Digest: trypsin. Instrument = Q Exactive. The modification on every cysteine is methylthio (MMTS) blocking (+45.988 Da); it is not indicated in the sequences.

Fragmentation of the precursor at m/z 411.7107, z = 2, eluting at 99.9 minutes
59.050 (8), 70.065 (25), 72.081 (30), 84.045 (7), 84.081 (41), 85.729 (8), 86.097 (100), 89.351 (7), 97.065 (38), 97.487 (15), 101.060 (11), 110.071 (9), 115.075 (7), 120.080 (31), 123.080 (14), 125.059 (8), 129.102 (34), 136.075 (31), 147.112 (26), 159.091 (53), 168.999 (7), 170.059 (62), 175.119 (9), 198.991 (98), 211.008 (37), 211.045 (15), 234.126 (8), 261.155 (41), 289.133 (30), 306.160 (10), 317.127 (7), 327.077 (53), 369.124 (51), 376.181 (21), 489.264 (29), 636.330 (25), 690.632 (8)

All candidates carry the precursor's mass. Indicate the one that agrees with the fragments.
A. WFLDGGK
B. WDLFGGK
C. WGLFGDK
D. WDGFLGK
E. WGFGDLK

The answer is A.

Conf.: 0.99
Annotated peaks: 86.097: Imm-L/I, 159.091: Imm-W, 84.081: Imm-K-NH3, 261.155: y(3), 129.102: y(1)-H2O, 120.080: Imm-F, 489.264: y(5), 147.112: y(1), 636.330: y(6), 376.181: y(4), 306.160: a(2)